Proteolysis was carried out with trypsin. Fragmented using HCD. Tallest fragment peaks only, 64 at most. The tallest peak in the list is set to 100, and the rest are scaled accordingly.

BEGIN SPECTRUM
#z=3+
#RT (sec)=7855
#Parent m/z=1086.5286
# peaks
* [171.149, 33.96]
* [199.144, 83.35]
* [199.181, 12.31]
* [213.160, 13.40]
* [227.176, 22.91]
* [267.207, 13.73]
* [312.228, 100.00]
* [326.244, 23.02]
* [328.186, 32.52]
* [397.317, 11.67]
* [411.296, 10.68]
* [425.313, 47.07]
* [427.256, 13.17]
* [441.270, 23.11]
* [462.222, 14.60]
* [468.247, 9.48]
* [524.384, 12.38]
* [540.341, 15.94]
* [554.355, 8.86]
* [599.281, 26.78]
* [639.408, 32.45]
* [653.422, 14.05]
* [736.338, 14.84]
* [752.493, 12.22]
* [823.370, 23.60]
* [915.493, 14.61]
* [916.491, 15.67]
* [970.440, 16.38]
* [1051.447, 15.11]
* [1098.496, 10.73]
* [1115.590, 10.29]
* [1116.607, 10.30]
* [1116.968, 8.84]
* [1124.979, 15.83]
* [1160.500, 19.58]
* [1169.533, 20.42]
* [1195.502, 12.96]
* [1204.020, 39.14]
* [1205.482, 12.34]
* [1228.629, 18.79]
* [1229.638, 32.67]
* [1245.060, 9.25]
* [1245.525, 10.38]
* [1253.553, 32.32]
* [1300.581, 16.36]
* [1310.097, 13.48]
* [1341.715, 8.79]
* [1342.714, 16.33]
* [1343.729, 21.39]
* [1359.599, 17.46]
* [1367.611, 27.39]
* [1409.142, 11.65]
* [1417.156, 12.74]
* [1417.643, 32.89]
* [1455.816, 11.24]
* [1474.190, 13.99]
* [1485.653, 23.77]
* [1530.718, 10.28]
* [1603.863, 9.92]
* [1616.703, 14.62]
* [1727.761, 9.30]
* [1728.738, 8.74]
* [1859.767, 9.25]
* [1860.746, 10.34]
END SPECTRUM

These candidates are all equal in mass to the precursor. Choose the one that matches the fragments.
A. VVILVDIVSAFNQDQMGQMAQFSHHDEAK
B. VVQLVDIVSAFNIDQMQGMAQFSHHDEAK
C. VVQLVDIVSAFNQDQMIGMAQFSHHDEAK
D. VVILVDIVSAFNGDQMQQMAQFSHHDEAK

VVILVDIVSAFNQDQMGQMAQFSHHDEAK, option A.

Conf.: 99%
Explained peaks:
a2: 171.149
b2: 199.144
internal IL-28: 199.181
internal VI: 213.160
internal IL: 227.176
b3: 312.228
internal VIL: 326.244
internal LVD: 328.186
a4: 397.317
b4: 425.313
internal VDIV: 427.256
internal ILVD: 441.270
y4: 462.222
b5: 524.384
y5: 599.281
b6: 639.408
y6: 736.338
b7: 752.493
y7: 823.370
y8: 970.440
y18^2+: 1051.447
y9: 1098.496
y19^2+: 1124.979
y20^2+: 1160.500
y10: 1169.533
y21-17^2+: 1195.502
y21^2+: 1204.020
y22^2+: 1253.553
y11: 1300.581
y23^2+: 1310.097
y24^2+: 1367.611
y25^2+: 1417.156
y13: 1485.653
y14: 1616.703
y16: 1859.767